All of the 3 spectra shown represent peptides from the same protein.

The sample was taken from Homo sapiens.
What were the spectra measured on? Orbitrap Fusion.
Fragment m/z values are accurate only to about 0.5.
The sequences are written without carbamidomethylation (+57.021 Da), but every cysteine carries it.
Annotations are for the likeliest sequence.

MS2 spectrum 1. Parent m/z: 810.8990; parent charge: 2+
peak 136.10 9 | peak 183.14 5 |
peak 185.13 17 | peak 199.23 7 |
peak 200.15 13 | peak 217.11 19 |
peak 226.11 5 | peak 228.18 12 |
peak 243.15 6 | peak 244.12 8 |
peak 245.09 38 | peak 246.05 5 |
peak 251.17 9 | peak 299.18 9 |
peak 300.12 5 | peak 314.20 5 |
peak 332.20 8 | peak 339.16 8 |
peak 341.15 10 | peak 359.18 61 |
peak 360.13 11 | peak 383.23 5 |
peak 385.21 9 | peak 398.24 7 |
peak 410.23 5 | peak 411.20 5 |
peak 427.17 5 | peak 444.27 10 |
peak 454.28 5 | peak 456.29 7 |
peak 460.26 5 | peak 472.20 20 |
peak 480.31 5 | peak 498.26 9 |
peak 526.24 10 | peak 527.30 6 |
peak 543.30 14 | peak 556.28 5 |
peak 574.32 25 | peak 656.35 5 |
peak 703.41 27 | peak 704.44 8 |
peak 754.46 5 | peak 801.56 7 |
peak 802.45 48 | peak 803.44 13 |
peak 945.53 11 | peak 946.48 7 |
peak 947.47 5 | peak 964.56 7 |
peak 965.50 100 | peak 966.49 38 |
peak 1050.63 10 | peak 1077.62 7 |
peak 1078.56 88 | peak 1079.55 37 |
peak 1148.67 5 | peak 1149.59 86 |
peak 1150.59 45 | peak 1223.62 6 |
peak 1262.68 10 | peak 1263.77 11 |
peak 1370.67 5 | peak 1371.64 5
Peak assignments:
185.13,y1
332.20,y2
460.26,y3
574.32,y4
703.41,y5
802.45,y6
965.50,y7
1078.56,y8
1149.59,y9
1262.68,y10
245.09,b2
359.18,b3
472.20,b4
543.30,b5
656.35,b6
314.20,y2-H2O
556.28,y4-H2O
341.15,b3-H2O
454.28,b4-H2O
526.24,b5-NH3
217.11,a2
444.27,a4
136.10,imm Y
360.13,b3 13C
704.44,y5 13C
803.44,y6 13C
966.49,y7 13C
1079.55,y8 13C
1150.59,y9 13C
Possible identities: {"DENLALYVENQFR[+10.0083]": "very strong"}

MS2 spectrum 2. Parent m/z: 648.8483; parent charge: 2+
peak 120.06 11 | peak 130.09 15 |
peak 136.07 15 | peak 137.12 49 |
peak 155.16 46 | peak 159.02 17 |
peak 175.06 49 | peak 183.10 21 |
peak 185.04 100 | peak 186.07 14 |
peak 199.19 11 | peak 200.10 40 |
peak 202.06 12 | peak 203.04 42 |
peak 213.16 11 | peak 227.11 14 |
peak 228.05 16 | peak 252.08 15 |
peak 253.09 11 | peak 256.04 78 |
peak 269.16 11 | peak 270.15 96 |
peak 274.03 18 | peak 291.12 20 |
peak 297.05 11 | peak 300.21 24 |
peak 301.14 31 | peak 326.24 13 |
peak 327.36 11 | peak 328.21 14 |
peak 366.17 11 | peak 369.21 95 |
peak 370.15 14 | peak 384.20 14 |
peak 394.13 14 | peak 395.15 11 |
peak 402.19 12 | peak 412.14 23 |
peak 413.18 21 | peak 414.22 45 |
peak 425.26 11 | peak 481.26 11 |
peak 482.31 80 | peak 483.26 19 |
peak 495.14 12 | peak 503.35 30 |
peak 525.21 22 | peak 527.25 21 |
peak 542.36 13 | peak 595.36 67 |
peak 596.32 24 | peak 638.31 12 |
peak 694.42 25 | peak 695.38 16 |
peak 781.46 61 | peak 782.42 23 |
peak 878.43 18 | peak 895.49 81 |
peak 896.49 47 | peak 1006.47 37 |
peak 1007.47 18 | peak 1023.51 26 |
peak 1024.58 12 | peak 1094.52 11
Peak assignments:
155.16,y1
270.15,y2
369.21,y3
482.31,y4
595.36,y5
694.42,y6
781.46,y7
895.49,y8
1023.51,y9
1094.52,y10
203.04,b2
274.03,b3
402.19,b4
137.12,y1-H2O
252.08,y2-H2O
185.04,b2-H2O
256.04,b3-H2O
384.20,b4-H2O
175.06,a2
370.15,y3 13C
483.26,y4 13C
596.32,y5 13C
782.42,y7 13C
896.49,y8 13C
1024.58,y9 13C
Possible identities: {"DSAQNSVIIVDK[+8.0142]": "very strong"}

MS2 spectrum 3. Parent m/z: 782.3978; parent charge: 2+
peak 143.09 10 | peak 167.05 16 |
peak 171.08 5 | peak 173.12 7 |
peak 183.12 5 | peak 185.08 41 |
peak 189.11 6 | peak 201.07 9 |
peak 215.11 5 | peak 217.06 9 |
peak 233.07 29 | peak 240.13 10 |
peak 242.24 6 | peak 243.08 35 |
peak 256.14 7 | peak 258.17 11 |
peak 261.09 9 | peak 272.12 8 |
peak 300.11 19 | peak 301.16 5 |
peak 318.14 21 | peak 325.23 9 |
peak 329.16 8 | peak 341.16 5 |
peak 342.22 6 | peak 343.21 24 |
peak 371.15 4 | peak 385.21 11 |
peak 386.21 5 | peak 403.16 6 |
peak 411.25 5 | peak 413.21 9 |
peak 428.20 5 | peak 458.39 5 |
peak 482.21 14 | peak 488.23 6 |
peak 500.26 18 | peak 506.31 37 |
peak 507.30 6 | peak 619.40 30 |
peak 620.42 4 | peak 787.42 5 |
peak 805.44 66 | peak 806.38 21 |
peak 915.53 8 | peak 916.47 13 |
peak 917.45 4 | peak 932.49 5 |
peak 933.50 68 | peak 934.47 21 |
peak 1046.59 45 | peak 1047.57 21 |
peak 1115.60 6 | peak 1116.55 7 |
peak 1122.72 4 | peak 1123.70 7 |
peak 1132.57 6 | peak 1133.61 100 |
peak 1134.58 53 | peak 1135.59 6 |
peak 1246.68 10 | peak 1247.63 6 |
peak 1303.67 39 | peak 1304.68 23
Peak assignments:
185.08,y1
256.14,y2
343.21,y3
506.31,y4
619.40,y5
805.44,y6
933.50,y7
1046.59,y8
1133.61,y9
1246.68,y10
1303.67,y11
261.09,b2
318.14,b3
167.05,y1-H2O
325.23,y3-H2O
488.23,y4-H2O
787.42,y6-H2O
915.53,y7-H2O
916.47,y7-NH3
458.39,y7-H2O(2+)
1115.60,y9-H2O
1116.55,y9-NH3
243.08,b2-H2O
300.11,b3-H2O
413.21,b4-H2O
500.26,b5-H2O
233.07,a2
507.30,y4 13C
620.42,y5 13C
806.38,y6 13C
934.47,y7 13C
1047.57,y8 13C
1134.58,y9 13C
1247.63,y10 13C
1304.68,y11 13C
Possible identities: {"EMGLSLQWLYSAR[+10.0083]": "very strong"}

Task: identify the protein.
Transferrin receptor protein 1 (TFRC, P02786).

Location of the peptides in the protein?
DENLALYVENQFR (162-174), DSAQNSVIIVDK (194-205), EMGLSLQWLYSAR (634-646).

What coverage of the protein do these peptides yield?
Coverage: 38 of 760 residues, 5%.